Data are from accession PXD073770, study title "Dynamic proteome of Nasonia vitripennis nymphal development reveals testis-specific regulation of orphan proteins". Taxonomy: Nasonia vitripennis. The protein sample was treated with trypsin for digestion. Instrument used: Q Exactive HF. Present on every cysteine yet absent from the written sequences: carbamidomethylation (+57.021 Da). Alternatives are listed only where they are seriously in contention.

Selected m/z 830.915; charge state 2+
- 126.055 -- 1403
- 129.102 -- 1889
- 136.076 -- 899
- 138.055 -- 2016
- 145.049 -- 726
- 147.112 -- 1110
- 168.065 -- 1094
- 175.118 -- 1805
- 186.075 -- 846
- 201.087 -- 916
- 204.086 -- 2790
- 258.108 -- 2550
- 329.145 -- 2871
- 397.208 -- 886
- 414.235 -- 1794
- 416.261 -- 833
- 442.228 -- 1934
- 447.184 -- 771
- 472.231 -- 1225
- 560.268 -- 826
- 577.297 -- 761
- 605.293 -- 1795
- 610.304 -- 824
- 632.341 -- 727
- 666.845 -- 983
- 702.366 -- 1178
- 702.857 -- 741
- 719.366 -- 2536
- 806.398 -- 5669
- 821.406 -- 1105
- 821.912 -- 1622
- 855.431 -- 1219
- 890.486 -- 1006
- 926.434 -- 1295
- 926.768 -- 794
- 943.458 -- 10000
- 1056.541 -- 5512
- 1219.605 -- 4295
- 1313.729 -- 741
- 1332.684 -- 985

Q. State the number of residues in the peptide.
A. Residues: 15.

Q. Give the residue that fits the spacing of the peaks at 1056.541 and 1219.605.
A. The distance between the peaks is 163.064, which fits the residue mass of tyrosine (Y), 163.063.

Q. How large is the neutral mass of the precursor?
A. The expression (m/z − 1.00728) × 2 evaluates to 1659.815 Da.

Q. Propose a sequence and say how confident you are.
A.
- AGEALYLHSSSELQR: 99%

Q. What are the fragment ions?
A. imm Y at 136.08, y1 at 175.12, int. EA at 201.09, b3 at 258.11, b4 at 329.15, a5 at 414.24, y3 at 416.26, b5 at 442.23, y8++ at 472.23, a6 at 577.30, b6 at 605.29, y10++ at 610.30, y5 at 632.34, y11++ at 666.85, y12++ at 702.37, y6 at 719.37, y7 at 806.40, parent-H2O++ at 821.91, b8 at 855.43, y8-NH3 at 926.43, y8 at 943.46, y9 at 1056.54, y10 at 1219.61, y11 at 1332.68

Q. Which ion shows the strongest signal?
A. For m/z 943.458, the assignment is y8: the last 8 residues (HSSSELQR), charge 1+.

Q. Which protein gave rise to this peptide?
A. Lethal giant larvae homologue 2 domain-containing protein (A0A7M7H4I0), residues 938 to 952; it is shared, with other genes numbering 5.

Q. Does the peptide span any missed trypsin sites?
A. There are none.